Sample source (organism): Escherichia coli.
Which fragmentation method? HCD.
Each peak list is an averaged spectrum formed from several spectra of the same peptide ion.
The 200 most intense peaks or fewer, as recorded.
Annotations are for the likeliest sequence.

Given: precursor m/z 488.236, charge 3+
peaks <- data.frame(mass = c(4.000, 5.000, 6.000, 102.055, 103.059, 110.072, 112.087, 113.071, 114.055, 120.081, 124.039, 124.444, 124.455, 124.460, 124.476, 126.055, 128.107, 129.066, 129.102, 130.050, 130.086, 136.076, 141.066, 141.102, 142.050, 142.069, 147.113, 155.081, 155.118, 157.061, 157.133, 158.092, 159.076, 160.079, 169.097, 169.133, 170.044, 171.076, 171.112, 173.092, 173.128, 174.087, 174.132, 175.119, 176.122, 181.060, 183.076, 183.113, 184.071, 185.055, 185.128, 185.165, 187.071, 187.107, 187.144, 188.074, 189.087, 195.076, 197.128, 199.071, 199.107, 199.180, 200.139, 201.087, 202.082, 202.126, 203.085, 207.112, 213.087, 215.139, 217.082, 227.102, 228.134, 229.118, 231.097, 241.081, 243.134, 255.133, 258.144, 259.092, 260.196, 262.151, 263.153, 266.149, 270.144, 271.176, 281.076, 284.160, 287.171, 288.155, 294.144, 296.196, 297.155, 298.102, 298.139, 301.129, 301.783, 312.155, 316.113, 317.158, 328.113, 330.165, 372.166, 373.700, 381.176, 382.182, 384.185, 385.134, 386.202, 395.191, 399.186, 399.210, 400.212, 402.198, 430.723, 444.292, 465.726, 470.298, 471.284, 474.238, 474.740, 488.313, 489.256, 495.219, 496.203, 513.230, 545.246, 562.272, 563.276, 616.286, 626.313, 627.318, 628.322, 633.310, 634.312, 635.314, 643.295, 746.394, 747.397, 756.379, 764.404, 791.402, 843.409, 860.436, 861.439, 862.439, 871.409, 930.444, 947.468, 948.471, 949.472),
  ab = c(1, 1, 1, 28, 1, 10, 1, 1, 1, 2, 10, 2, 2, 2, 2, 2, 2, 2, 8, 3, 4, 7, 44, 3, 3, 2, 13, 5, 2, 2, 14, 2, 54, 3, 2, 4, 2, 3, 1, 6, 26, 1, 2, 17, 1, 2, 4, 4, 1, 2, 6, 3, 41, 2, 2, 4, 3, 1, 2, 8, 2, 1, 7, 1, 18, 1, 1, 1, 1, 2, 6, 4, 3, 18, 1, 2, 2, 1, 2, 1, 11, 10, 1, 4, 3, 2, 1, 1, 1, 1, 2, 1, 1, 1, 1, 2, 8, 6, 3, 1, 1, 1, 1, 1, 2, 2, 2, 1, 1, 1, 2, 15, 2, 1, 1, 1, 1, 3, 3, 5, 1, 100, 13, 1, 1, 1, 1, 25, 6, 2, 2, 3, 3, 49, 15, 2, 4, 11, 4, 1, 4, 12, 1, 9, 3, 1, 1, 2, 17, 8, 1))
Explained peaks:
mz,ion
159.076,a2
633.310,y5
187.071,b2
102.055,immonium E
562.272,y4
202.082,internal SN
175.119,y1
947.468,y8
399.210,y3
634.312,y5 iso1
157.133,internal IA-CO
746.394,y6
262.151,y2
110.072,immonium H
860.436,y7
948.471,y8 iso1
199.071,internal ES-H2O
136.076,immonium Y
200.139,internal NI-CO
563.276,y4 iso1
185.128,internal IA
217.082,internal ES
312.155,internal ESL-H2O
474.238,y8(2+)
747.397,y6 iso1
188.074,b2 iso1
861.439,y7 iso1
189.087,internal ES-CO
160.079,a2 iso1
270.144,internal SLS-H2O
316.113,b3
228.134,internal NI
382.182,y3-NH3
635.314,y5 iso2
400.212,y3 iso1
616.286,y5-NH3
241.081,internal EE-H2O
930.444,y8-NH3
301.129,internal YH
158.092,y1-NH3
298.102,b3-H2O
474.740,y8(2+) iso1
949.472,y8 iso2
288.155,internal SLS
103.059,immonium E iso1
203.085,internal SN iso1
402.198,internal SLSN
330.165,internal ESL
386.202,internal SNIA
373.700,y6(2+)
317.158,y5(2+)
174.087,internal SN-CO
465.726,y8-NH3(2+)
430.723,y7(2+)
843.409,y7-NH3
184.071,internal SN-H2O
385.134,b4-H2O
862.439,y7 iso2
259.092,internal EE
372.166,internal AYH
263.153,y2 iso1
231.097,internal EE-CO
545.246,y4-NH3
176.122,y1 iso1
112.087,immonium R-NH3
Candidate: GEESLSNIAYHSR
How sure: 99%
Not ruled out: none close
Formula: C61H95N19O23
Monoisotopic mass: 1461.6848 Da
Residues the ladder does not order: G1-E2, S4-L5